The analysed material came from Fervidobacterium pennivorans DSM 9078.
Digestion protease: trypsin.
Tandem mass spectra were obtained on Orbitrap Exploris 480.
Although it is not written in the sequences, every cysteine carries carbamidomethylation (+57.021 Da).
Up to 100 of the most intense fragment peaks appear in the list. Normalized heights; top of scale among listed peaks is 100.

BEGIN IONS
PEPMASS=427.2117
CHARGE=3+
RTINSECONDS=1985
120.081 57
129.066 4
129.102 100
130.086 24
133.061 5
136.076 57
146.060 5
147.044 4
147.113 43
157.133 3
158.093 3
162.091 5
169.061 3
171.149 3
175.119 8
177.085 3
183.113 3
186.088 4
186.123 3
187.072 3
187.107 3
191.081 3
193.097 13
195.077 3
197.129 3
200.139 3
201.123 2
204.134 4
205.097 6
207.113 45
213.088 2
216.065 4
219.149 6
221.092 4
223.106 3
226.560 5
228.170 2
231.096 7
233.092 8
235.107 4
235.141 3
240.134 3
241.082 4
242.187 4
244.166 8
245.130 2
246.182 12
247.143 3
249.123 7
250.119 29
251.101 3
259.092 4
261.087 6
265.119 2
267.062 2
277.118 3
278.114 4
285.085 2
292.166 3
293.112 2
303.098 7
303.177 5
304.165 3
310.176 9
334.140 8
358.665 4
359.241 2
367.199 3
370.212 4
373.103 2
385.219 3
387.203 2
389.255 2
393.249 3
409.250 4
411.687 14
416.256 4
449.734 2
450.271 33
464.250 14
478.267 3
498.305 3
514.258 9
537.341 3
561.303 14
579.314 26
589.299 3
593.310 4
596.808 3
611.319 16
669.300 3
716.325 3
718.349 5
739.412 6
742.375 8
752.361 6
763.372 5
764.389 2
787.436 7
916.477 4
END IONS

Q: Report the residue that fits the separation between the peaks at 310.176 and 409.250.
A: A gap of 99.074 fits valine (V), residue mass 99.068.

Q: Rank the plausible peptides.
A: SFEESYKVYK
Reliability: 99%

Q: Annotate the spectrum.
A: imm(F) 120.081; y1-H2O 129.102; y1-NH3 130.086; imm(Y) 136.076; y1 147.113; a2 207.113; b2 235.107; y2-H2O 292.166; y2 310.176; y6-H2O^2 385.219; y3 409.250; y7-H2O^2 449.734; internal SYKV 478.267; y8-H2O^2 514.258; y4 537.341; y6 787.436; y7 916.477
Probably mixed in: IKFPYGK [z=2] - y2 204.134; b2 242.187; y3 367.199; b3 389.255; y4 464.250; y5 611.319; y6 739.412